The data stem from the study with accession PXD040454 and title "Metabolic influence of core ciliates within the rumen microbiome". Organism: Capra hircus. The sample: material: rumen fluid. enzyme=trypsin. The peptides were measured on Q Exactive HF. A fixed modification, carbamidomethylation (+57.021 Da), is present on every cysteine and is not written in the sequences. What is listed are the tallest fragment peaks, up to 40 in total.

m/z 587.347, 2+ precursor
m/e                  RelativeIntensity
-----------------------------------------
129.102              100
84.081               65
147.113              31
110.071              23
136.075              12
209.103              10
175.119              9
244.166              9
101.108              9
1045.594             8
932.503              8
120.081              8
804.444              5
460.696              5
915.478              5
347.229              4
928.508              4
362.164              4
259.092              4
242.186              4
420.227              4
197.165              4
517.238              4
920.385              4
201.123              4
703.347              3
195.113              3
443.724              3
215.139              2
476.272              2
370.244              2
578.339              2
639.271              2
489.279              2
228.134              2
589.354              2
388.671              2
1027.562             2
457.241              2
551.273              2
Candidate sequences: {"KLQSQIETVK": "high, 99%"}
Modified residues: none
Formula: C51H92N14O17
Monoisotopic mass: 1172.6765 Da
Bond coverage: 8 of 9
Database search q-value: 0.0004
From protein: Keratin 78 (KRT78, A0A452G5E2)
Fragment assignments:
  129.10 y1-H2O
  84.08 immonium K-NH3
  147.11 y1
  101.11 a1
  1045.59 y9
  932.50 y8
  804.44 y7
  915.48 y8-NH3
  347.23 y3
  928.51 b8
  242.19 b2
  476.27 y4
  370.24 b3
  578.34 precursor-H2O(2+)
  589.35 y5
  457.24 internal-LQSQ